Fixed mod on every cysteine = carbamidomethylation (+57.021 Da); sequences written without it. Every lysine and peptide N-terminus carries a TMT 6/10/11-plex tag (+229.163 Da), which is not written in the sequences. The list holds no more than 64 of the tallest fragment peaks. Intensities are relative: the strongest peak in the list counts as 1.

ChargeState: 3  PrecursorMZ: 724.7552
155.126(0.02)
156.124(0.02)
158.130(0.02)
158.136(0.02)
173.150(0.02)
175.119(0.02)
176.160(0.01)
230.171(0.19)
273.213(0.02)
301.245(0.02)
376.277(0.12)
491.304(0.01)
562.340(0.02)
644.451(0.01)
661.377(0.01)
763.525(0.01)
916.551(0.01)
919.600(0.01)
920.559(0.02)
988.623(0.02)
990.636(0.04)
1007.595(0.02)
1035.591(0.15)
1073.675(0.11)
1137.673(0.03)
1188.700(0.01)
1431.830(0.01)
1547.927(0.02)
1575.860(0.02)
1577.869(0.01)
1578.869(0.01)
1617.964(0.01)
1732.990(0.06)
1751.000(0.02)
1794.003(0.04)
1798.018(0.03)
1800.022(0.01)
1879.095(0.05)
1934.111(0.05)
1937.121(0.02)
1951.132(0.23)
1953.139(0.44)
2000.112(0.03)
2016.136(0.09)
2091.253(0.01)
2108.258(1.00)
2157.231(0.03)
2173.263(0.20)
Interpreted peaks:
376.277 → y1 +K
491.304 → y2 +D
562.340 → y3 +A
919.600 → y4 +K
990.636 → y5 +A
1137.673 → y6 +M[Oxidation]
644.451 → b2 +GK
920.559 → b4 +FE
1035.591 → b5 +D
1073.675 → y6-64
1188.700 → y7-64
1617.964 → b9-64
1732.990 → b10-64
763.525 → a3
1007.595 → a5
230.171 → intact tag
Assignment: GKFEDM[Oxidation]AKADK
Confidence in the match: highly likely, 90%
Modifications: oxidation on M6
Chemical formula: C85[13C]16H166N18[15N]4O27S
Share of listed intensity explained: 25%
Backbone bonds with an ion: 8 of 10
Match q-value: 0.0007
Measured neutral mass: 2171.244 Da
Residues whose order the peaks leave open: G1-K2, F3-E4

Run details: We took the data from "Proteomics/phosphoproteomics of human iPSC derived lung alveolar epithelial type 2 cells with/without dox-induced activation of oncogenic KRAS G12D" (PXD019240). The sample derives from Homo sapiens. Sample details: strain: iPSC line with NKX2-1 GFP and SFTPC tdTomato reporters; material: iPSC-derived alveolar epithelial type 2 cells; genotype: doxycycline-inducible KRAS G12D in AAVS1; extract: whole proteome; tmt mix: doxycycline vs vehicle. Digest: trypsin. The instrument was Q Exactive HF-X. Peaks come from MaxQuant's processed lists, in which most multiply charged fragments are given as 1+.